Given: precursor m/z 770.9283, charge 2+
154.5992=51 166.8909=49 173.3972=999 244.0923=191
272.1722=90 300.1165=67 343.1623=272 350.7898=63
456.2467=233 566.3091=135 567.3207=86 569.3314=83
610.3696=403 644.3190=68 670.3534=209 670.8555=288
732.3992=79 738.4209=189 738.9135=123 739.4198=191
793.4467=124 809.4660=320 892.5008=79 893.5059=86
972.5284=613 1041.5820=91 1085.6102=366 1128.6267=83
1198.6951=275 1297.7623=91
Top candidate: DQVLLYAQPGALPR
Certainty: confident
Molecular formula: C70H113N19O20; Theoretical neutral mass: 1539.8409 Da; Mass error: +0.7 ppm; Share of listed intensity explained: 53%; Bond coverage: 8 of 13; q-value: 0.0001; Species: Ferrimicrobium acidiphilum
Peak labels: y9 (972.5284) | y6 (610.3696) | y10 (1085.6102) | y8 (809.4660) | y11 (1198.6951) | b3 (343.1623) | b4 (456.2467) | b2 (244.0923) | y7 (738.4209) | y12 (1297.7623) | y2 (272.1722) | b5 (569.3314) | b6 (732.3992)

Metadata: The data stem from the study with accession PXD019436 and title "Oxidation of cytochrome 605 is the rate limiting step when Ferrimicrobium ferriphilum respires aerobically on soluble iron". The sample was prepared from Ferrimicrobium acidiphilum DSM 19497. Conditions of this sample: run type: fraction series; strain: DSM 19497; material: cells; fraction: basic reverse phase fraction 10. Proteins were digested with trypsin. Data were collected with HCD fragmentation on Orbitrap Fusion.